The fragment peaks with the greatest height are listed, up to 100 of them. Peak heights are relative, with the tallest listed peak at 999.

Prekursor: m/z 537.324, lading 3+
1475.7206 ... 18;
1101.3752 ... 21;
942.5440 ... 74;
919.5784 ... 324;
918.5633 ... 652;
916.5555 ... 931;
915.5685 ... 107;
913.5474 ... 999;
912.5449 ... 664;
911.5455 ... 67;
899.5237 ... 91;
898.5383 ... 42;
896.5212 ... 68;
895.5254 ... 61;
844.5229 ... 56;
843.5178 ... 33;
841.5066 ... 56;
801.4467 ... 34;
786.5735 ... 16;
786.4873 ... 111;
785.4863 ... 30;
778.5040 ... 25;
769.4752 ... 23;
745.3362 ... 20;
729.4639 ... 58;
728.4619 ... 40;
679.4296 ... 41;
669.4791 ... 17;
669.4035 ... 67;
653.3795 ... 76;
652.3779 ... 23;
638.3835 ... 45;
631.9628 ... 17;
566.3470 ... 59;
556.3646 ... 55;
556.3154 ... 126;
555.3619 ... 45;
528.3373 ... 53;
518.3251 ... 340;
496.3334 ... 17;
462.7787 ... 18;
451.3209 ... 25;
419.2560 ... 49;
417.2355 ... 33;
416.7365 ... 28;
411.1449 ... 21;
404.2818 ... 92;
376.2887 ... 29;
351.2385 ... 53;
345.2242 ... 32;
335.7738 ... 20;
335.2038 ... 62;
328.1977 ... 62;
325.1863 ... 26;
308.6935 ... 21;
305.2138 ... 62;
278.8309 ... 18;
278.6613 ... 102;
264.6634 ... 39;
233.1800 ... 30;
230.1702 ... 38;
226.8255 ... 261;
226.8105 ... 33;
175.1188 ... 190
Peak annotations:
  278.66 b2^2
  305.21 tag ion
  335.20 b3^2
  416.74 b4^2
  419.26 b1
  451.32 y1
  462.78 y5-NH3^2
  556.32 b2
  566.35 y2
  652.38 b3-NH3
  669.40 b3
  679.43 y3
  778.50 y4
Sequence: (+304.21)-NHLYVIDK(+304.21), 0.90
Modified residues: a TMTpro tag on the N-terminus and a TMTpro tag on K8
Elemental formula: C62[13C]14H122N14[15N]4O19
Backbone bonds with an ion: 7 of 7
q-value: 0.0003
Protein's organism: Bdellovibrio bacteriovorus
Residues the ladder does not order: none
Likely co-fragmented peptide: (+304.21)-VNPIGLR [z=2] - y1 175.12, y3 345.22, b2 518.33, y5 555.36, b4 728.46, b5 785.49

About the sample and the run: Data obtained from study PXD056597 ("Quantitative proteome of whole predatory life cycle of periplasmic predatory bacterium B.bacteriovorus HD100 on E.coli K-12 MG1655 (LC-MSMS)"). The origin of the sample is Bdellovibrio bacteriovorus HD100. Sample conditions: strain: HD100 and K-12 MG1655; material: cell pellet; genotype: wild type; medium: Ca/HEPES buffer. The digesting enzyme was trypsin. Acquisition instrument: Orbitrap Fusion Lumos.